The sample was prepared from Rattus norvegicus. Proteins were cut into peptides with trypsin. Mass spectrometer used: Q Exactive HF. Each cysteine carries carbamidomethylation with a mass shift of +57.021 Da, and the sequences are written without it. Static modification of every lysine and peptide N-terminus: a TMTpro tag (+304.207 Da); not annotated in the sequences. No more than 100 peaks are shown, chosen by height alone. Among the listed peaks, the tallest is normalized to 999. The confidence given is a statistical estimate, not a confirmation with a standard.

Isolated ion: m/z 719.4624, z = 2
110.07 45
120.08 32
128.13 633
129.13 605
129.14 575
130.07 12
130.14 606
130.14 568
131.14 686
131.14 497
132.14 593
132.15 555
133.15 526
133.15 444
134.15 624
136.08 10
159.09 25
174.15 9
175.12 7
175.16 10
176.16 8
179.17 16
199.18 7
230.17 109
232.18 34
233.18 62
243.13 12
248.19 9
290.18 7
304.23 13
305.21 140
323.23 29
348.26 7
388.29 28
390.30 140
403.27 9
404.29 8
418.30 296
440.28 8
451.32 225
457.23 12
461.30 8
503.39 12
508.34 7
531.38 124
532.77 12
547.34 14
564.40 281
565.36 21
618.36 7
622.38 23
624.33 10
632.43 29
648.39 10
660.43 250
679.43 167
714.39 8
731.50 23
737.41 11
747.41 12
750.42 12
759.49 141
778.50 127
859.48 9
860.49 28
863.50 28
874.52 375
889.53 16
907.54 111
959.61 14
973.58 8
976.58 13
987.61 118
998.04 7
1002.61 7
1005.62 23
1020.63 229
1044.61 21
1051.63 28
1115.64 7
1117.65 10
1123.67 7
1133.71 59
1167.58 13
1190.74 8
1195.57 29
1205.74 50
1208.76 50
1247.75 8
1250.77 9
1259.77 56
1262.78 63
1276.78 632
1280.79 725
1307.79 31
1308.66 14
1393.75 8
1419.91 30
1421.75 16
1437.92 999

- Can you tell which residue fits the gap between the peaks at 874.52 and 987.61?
  Delta = 113.09; match: leucine or isoleucine (L/I) (residue mass 113.08).

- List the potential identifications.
  ILEVDLK
Match probability: 0.99
Alternative assignments: none found

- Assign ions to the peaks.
  p at 1437.92 | tag reporter at 131.14 | tag reporter at 128.13 | tag reporter at 134.15 | tag reporter at 130.14 | tag reporter at 129.13 | tag reporter at 132.14 | tag reporter at 129.14 | tag reporter at 130.14 | tag reporter at 132.15 | tag reporter at 133.15 | tag reporter at 131.14 | tag reporter at 133.15 | b5 at 874.52 | b1 at 418.30 | y2 at 564.40 | b3 at 660.43 | y6 at 1020.63 | y1 at 451.32 | y3 at 679.43 | b4 at 759.49 | a1 at 390.30 | whole tag at 305.21 | y4 at 778.50 | b2 at 531.38 | b6 at 987.61 | y5 at 907.54 | a3 at 632.43 | a4 at 731.50 | y5-H2O at 889.53 | a6 at 959.61 | int LEVD at 457.23 | int LE at 243.13 | a2 at 503.39 | y6-H2O at 1002.61

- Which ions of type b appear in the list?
  b1, b2, b3, b4, b5 and b6.

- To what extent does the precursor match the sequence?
  Using the theoretical m/z of 719.4623, one obtains an error of +0.2 ppm.